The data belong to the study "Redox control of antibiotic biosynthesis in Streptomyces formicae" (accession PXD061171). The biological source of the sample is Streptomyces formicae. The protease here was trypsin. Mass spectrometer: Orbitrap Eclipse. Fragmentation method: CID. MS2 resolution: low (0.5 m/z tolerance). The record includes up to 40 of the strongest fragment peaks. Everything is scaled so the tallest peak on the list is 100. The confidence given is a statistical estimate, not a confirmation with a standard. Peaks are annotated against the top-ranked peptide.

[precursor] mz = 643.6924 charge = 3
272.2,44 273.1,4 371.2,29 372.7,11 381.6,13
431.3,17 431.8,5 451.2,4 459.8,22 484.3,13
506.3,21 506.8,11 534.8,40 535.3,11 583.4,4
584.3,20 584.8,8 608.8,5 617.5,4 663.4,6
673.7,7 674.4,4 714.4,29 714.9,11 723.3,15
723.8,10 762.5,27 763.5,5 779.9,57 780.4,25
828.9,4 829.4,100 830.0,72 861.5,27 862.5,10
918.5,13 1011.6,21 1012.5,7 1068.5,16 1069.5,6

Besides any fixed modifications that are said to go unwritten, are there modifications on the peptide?
Yes. Modification(s): a TMTpro tag on the N-terminus.

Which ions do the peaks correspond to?
272.2 = y2+, 371.2 = y3+, 431.3 = b6++, 459.8 = b7++, 484.3 = y4+, 506.3 = y9++, 534.8 = y10++, 583.4 = y5+, 584.3 = y11++, 663.4 = b4+, 673.7 = b11++, 714.4 = b12-H2O++, 723.3 = b12++, 762.5 = b5+, 763.5 = b5+ 13C, 779.9 = b13++, 829.4 = b14++, 861.5 = b6+, 862.5 = b6+ 13C, 918.5 = b7+, 1011.6 = y9+, 1012.5 = y9+ 13C, 1068.5 = y10+, 1069.5 = y10+ 13C

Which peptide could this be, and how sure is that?
(+304.21)-AADTVVGPDDTVLVPR - high

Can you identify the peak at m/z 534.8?
The ion y10++ gives the peak at m/z 534.8; it corresponds to the last 10 residues (GPDDTVLVPR), charge 2+.

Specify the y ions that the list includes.
y2, y3, y4, y5, y9, y10 and y11.

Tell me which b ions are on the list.
b4, b5, b6, b7, b11, b12, b13 and b14.

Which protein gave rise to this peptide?
2-hydroxyhepta-2,4-diene-1,7-dioate isomerase (KY5_3012c, A0A291Q8A1), residues 104 to 119.